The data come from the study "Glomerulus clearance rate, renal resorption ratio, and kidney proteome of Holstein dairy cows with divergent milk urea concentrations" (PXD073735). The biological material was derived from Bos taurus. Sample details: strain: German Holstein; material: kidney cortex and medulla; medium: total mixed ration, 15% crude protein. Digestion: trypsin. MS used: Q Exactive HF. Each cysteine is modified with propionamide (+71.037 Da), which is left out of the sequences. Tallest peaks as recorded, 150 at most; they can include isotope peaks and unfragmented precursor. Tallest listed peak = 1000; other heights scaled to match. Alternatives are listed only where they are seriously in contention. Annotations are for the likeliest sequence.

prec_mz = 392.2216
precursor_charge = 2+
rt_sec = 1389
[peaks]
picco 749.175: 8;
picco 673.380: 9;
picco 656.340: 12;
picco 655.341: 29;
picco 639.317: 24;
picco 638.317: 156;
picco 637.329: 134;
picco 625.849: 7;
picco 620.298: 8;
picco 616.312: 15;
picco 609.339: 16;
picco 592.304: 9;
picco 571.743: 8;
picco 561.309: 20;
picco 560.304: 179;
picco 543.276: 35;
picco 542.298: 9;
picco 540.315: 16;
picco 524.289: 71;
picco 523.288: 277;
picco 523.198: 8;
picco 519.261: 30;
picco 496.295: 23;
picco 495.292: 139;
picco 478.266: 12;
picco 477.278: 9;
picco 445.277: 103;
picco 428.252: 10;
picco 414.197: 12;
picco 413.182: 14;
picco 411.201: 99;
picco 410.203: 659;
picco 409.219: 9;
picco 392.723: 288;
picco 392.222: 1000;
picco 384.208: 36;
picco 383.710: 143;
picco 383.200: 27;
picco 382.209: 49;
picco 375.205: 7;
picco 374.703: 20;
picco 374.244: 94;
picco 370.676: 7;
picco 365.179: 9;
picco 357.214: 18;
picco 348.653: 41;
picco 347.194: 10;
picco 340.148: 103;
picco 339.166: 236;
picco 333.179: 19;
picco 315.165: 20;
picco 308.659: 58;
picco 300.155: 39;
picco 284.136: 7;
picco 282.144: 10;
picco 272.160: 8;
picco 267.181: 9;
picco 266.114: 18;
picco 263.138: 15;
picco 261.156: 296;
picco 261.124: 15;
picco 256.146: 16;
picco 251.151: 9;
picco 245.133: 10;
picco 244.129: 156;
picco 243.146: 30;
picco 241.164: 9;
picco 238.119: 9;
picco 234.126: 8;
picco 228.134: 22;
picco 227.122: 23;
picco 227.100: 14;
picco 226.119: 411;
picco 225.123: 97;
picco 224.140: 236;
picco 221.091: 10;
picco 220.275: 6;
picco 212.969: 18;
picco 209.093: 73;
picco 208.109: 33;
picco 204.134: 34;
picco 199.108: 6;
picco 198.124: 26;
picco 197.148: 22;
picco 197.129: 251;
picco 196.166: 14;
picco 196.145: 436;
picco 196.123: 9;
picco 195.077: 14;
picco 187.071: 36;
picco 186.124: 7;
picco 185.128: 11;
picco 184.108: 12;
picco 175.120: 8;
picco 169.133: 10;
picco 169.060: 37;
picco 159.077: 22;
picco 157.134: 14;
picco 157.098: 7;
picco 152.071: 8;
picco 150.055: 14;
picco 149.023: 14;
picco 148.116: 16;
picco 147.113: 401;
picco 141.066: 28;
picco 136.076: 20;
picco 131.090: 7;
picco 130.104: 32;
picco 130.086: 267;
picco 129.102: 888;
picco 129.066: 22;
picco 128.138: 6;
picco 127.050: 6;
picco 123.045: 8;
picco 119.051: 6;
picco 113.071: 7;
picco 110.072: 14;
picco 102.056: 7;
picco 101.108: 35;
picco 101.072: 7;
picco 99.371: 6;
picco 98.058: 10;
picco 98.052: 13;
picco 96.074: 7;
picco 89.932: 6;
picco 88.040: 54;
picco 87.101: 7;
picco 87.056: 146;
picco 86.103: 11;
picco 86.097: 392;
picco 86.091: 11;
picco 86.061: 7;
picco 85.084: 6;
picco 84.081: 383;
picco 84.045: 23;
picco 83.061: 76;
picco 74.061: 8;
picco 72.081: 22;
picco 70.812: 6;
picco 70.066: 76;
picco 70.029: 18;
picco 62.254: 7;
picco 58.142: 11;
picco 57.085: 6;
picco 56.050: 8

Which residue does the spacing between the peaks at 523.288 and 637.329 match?
The separation is 114.041, consistent with asparagine (N) at residue mass 114.043.

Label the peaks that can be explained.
{"392.222": "parent++", "129.102": "y1-H2O", "410.203": "b4", "147.113": "y1", "86.097": "Imm-L/I", "84.081": "Imm-K-NH3", "261.156": "y2", "392.723": "parent++ isotope", "523.288": "b5", "130.086": "y1-NH3", "244.129": "y2-NH3", "87.056": "Imm-N", "383.710": "parent-NH3++", "495.292": "a5", "637.329": "b6", "374.244": "y3", "524.289": "b5 isotope", "382.209": "a4", "169.060": "b2", "384.208": "parent-NH3++ isotope", "101.108": "Imm-K", "130.104": "y1-H2O isotope", "243.146": "y2-H2O", "141.066": "a2", "84.045": "a1", "496.295": "a5 isotope", "357.214": "y3-NH3", "609.339": "a6", "148.116": "y1 isotope", "282.144": "b3", "245.133": "y2-NH3 isotope", "620.298": "b6-NH3", "131.090": "y1-NH3 isotope", "87.101": "Imm-L/I isotope", "101.072": "Imm-Q", "85.084": "Imm-K-NH3 isotope"}

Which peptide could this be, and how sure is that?
(pyro)-QGIQLNK
Assignment confidence: 90%

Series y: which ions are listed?
y1, y2 and y3.